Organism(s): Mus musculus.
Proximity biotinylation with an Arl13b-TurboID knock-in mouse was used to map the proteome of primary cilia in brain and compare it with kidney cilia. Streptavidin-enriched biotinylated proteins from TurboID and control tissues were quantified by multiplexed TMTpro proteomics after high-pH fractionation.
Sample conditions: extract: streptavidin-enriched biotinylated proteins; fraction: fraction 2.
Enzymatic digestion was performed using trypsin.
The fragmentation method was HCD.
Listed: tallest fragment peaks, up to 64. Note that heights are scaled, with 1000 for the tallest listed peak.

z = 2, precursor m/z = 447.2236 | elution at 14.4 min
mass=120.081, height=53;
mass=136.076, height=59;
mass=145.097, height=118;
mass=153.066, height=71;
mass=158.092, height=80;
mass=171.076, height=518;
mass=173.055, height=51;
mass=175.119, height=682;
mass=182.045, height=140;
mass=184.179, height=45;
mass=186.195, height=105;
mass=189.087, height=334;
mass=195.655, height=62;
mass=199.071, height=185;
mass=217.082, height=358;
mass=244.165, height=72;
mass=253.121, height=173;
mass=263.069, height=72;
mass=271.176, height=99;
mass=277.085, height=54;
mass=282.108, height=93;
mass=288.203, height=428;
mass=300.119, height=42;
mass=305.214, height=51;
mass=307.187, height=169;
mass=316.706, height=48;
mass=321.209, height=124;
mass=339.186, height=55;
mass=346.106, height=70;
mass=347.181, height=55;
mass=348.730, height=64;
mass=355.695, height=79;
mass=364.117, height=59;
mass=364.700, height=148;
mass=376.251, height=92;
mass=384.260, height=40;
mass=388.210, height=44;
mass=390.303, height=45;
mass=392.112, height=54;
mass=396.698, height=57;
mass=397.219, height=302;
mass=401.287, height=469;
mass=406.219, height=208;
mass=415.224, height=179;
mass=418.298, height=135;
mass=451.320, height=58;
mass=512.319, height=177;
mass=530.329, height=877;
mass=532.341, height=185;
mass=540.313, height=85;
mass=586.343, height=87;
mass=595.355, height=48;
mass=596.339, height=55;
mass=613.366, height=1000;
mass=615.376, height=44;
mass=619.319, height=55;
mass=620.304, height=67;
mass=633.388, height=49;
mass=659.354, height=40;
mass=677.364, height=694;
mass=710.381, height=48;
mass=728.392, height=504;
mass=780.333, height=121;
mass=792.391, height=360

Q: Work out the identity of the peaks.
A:
m/z 175.119: y1 +R
m/z 288.203: y2 +L
m/z 401.287: y3 +L
m/z 530.329: y4 +E
m/z 677.364: y5 +M(ox)
m/z 339.186: y5(2+)
m/z 792.391: y6 +D
m/z 396.698: y6(2+)
m/z 217.082: b2 +TD
m/z 364.117: b3 +M(ox)
m/z 158.092: y1-NH3
m/z 271.176: y2-NH3
m/z 384.260: y3-NH3
m/z 512.319: y4-H2O
m/z 613.366: y5-CH4SO
m/z 659.354: y5-H2O
m/z 307.187: y5-CH4SO(2+)
m/z 728.392: y6-CH4SO
m/z 364.700: y6-CH4SO(2+)
m/z 199.071: b2-H2O
m/z 300.119: b3-CH4SO
m/z 346.106: b3-H2O
m/z 189.087: a2
m/z 415.224: prec-CH4SO(2+)
m/z 263.069: internal-DM(ox)
m/z 277.085: internal-M(ox)E
m/z 392.112: internal-DM(ox)E

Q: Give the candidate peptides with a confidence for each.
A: TDM(ox)ELLR
Conf.: 99%
Competing matches: none found

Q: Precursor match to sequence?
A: The theoretical value, m/z 447.2235, yields a relative error of +0.3 ppm.

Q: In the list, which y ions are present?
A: y1, y2, y3, y4, y5 and y6.

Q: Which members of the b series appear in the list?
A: b2 and b3.

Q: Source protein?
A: Somatotropin (Gh1, P06880), residues 96 to 102; number of other genes with the same peptide: 2.